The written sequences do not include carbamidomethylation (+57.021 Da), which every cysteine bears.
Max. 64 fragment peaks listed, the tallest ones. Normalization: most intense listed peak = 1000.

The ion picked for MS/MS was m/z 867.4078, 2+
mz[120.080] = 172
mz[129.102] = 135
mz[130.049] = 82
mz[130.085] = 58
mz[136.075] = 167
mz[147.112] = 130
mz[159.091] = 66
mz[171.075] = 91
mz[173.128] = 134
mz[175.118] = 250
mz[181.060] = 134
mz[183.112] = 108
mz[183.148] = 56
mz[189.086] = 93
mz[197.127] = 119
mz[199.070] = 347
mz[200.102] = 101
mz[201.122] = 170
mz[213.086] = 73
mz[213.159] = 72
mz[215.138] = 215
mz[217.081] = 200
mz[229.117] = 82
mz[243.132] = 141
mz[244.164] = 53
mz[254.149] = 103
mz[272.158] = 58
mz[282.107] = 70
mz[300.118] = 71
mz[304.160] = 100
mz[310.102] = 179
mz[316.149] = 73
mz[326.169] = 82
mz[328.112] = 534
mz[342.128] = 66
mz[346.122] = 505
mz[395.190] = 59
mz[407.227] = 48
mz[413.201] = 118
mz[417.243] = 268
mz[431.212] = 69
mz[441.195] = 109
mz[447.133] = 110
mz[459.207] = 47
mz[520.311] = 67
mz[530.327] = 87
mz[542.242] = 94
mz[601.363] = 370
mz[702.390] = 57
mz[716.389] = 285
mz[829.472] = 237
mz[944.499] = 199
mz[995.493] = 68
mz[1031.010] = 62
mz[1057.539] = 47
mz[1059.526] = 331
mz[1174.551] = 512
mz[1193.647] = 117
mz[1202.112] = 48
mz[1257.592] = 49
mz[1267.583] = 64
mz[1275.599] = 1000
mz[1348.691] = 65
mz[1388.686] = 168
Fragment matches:
1275.60 → y(11)+
328.11 → b(3)-H2O+
1174.55 → y(10)+
346.12 → b(3)+
601.36 → y(5)+
199.07 → b(2)-H2O+
1059.53 → y(9)+
716.39 → y(6)+
417.24 → y(3)+
175.12 → y(1)+
829.47 → y(7)+
215.14 → internal-IT
217.08 → b(2)+
944.50 → y(8)+
201.12 → internal-DI-CO
1388.69 → y(12)+
243.13 → internal-EI
197.13 → internal-IT-H2O
447.13 → internal-TDDD
441.20 → b(4)-H2O+
304.16 → y(2)+
542.24 → b(5)-H2O+
189.09 → a(2)+
530.33 → y(4)+
229.12 → internal-DI
431.21 → a(4)+
1257.59 → y(11)-H2O+
459.21 → b(4)+
Match: ESEITDDDIDAILER, very strong, 99%
Mods: none; Chemical formula: C71H116N18O32; Bond coverage: 13 of 14; Precursor neutral mass: 1732.801 Da; Order not fixed by the main ion series: E1-S2

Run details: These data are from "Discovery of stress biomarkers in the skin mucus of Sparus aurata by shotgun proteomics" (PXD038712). The sample analysed here came from Sparus aurata. Experimental condition: material: skin mucus; treatment: hypoxia. Enzyme: trypsin. Tandem mass spectra were obtained on Q Exactive.